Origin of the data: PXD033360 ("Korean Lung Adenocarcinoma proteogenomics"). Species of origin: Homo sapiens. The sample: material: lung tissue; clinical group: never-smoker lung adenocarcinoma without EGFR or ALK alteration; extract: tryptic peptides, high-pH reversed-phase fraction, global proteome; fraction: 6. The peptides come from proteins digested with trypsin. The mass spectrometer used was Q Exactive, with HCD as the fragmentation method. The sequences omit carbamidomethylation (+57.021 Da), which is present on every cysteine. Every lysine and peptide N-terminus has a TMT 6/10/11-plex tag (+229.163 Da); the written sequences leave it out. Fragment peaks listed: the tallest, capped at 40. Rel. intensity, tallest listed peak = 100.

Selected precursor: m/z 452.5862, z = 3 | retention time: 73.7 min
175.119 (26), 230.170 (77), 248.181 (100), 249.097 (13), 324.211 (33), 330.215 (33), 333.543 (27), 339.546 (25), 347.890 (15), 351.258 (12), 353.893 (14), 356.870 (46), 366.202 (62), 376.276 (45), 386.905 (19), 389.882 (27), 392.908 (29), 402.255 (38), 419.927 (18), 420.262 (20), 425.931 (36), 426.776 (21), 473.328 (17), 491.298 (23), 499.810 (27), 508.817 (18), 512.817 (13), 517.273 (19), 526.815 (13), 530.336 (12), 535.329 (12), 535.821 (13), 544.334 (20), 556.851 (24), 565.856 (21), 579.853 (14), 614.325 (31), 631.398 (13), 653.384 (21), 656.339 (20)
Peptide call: ATPATAPGTSPR (highly likely, 90%)
Modifications: only the fixed ones | Molecular formula: C55[13C]4H99N16[15N]O19 | Matched intensity: 20% | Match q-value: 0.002 | Neutral mass: 1354.737 Da | Stretches of unproven order: A1-T2, P3-A6, G8-P11
Fragment ions: whole tag (230.170), b2 (402.255), y6 (614.325), y1 (175.119), b5-H2O (653.384), y5 (517.273)